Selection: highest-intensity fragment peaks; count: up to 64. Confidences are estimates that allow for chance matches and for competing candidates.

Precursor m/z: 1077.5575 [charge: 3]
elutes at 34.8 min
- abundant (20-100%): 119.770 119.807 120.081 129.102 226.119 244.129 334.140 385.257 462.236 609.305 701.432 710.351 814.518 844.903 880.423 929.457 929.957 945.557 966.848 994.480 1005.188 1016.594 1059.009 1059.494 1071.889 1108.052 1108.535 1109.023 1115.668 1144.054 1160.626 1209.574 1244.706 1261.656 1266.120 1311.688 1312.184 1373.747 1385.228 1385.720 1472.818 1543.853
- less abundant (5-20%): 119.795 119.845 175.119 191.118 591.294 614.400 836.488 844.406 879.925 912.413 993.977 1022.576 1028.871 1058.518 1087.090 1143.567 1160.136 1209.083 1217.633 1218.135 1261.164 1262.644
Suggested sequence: FADKFTSDFEENKKAVEEVAMISTKPLR (confidence 0.99)
PTMs: none; Formula: C144H228N36O46S; Calculated monoisotopic mass: 3229.6329 Da; Bond coverage: 20 of 27; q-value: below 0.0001; From protein: Small ribosomal subunit protein eS17 (rps17e, Q6LZP7); Position in protein: 20-47; Protein's organism: Methanococcus maripaludis; Residues whose order the peaks leave open: F1-D3, E10-K13, T24-K25, P26-L27
Fragment annotation: imm. F at 120.081 | y1 at 175.119 | a2 at 191.118 | int. DK at 244.129 | b3 at 334.140 | y3 at 385.257 | b4 at 462.236 | b5-H2O at 591.294 | b5 at 609.305 | y5 at 614.400 | y6 at 701.432 | b6 at 710.351 | y7 at 814.518 | y15++ at 836.488 | b14++ at 844.406 | b14++ 13C at 844.903 | b15++ at 879.925 | b15++ 13C at 880.423 | b8 at 912.413 | b16++ at 929.457 | b16++ 13C at 929.957 | y8 at 945.557 | b17++ at 993.977 | b17++ 13C at 994.480 | y9 at 1016.594 | b9 at 1059.494 | prec-NH3+++ at 1071.889 | y10 at 1115.668 | b20++ at 1143.567 | y20++ at 1160.136 | b21++ at 1209.083 | y21++ at 1217.633 | y21++ 13C at 1218.135 | y11 at 1244.706 | y22++ at 1261.164 | y23++ at 1311.688 | y23++ 13C at 1312.184 | y12 at 1373.747 | y24++ at 1385.228 | y13 at 1472.818 | y14 at 1543.853

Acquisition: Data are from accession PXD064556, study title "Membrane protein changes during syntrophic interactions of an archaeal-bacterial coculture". The study's record names Nitratidesulfovibrio vulgaris str. Hildenborough and Methanococcus maripaludis S2. The sample: treatment: monoculture; material: whole cells; medium: CCMA medium, anaerobic, 37 °C; time: stationary phase. The proteins underwent trypsin digestion. Recorded with HCD fragmentation (instrument: Orbitrap Exploris 480).